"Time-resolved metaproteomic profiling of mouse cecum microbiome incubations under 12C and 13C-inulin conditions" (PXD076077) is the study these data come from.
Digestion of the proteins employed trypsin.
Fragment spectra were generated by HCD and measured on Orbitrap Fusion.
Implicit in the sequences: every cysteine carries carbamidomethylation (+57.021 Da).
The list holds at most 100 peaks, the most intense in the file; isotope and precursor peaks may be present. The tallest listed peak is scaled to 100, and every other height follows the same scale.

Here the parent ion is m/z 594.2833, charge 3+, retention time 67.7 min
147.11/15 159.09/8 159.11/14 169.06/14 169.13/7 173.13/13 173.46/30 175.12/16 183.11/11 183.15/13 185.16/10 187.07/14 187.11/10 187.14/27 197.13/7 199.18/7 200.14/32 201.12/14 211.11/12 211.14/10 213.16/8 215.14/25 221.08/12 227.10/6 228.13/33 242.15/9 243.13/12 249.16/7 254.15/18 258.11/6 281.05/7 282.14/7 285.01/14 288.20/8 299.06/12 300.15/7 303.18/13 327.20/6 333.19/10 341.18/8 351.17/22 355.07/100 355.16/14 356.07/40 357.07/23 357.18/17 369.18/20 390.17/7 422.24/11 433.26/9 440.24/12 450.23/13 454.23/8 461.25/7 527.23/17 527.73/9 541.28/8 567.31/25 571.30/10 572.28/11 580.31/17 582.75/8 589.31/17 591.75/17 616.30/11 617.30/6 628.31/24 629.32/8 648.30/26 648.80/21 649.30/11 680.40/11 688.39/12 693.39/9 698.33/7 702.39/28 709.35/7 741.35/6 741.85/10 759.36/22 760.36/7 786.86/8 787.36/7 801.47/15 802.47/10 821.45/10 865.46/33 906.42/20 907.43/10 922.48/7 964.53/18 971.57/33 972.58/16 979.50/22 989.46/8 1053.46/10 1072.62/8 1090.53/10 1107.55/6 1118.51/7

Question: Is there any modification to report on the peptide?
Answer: Yes, oxidation on M8.

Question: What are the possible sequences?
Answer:
* EGLSVLEM[+15.9949]FMSTHGAR (firm)

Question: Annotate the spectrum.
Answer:
648.30: y(11)^2
628.31: y(6)
759.36: y(7)
648.80: y(11)^2 13C
906.42: y(8)
369.18: b(4)-H2O
591.75: y(10)^2
527.23: y(9)^2
175.12: y(1)
187.07: b(2)
169.06: b(2)-H2O
303.18: y(3)
440.24: y(4)
616.30: y(11)-CH4SO^2
649.30: y(11)^2 13C2
1053.46: y(9)
741.85: y(13)^2 13C
907.43: y(8) 13C
527.73: y(9)^2 13C
629.32: y(6) 13C
582.75: y(10)-H2O^2
541.28: y(5)
989.46: y(9)-CH4SO
760.36: y(7) 13C
390.17: int. LEM[+15.9949]
300.15: b(3)
282.14: b(3)-H2O
1118.51: y(10)-CH4SO
709.35: y(13)-CH4SO^2
741.35: y(13)^2

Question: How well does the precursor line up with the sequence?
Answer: Theoretical m/z = 594.2834, thus error = -0.2 ppm.

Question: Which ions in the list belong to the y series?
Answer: y1, y3, y4, y5, y6, y7, y8, y9, y10, y11 and y13.

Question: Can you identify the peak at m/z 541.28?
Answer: The identity of the m/z 541.28 peak is y(5): the last 5 residues (THGAR), charge 1+.

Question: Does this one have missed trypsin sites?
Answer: Zero.